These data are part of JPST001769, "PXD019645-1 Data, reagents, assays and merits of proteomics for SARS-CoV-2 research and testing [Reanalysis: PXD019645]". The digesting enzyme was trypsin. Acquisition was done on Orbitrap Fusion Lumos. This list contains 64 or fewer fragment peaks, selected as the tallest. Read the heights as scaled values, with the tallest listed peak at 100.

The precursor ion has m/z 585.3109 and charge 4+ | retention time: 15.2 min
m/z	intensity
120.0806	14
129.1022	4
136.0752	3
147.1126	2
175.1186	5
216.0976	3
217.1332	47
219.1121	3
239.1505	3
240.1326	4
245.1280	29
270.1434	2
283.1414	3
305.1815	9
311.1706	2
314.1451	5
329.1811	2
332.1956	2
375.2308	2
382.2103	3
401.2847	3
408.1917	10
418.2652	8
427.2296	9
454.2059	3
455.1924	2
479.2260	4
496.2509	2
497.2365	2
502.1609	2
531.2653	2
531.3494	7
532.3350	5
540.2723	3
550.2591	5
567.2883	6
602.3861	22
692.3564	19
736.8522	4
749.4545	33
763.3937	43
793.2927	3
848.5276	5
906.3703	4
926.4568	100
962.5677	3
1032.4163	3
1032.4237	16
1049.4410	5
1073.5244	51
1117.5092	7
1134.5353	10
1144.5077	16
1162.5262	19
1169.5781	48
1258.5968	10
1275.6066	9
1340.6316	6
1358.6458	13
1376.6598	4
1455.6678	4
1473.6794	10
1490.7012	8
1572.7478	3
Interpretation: QKPGHPEC(+57.02)DILTNVFAILSAK
Estimated probability: 99%
Competing matches: none
Calculated mass: 2337.2151 Da
Backbone bonds with an ion: 11 of 20
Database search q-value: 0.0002
Measured neutral mass: 2337.214 Da
Fragment matches: 749.4545 -> y7 | 602.3861 -> y6 | 1162.5262 -> b10 | 1032.4237 -> b9-NH3 | 120.0806 -> b2-H2O++ | 1358.6458 -> b12-H2O | 1134.5353 -> a10 | 1473.6794 -> b13-NH3 | 1258.5968 -> b11-NH3 | 1275.6066 -> b11 | 305.1815 -> y3 | 418.2652 -> y4 | 1490.7012 -> b13 | 531.3494 -> y5 | 1049.4410 -> b9 | 848.5276 -> y8 | 1376.6598 -> b12 | 240.1326 -> b2-NH3 | 129.1022 -> y1-H2O | 736.8522 -> b13-H2O++ | 239.1505 -> b2-H2O | 962.5677 -> y9 | 1572.7478 -> b14-NH3 | 332.1956 -> FAI internal | 311.1706 -> LTN-H2O internal | 147.1126 -> y1 | 531.2653 -> b5-NH3 | 375.2308 -> y7++ | 329.1811 -> LTN internal | 502.1609 -> PEC(+57.02)D internal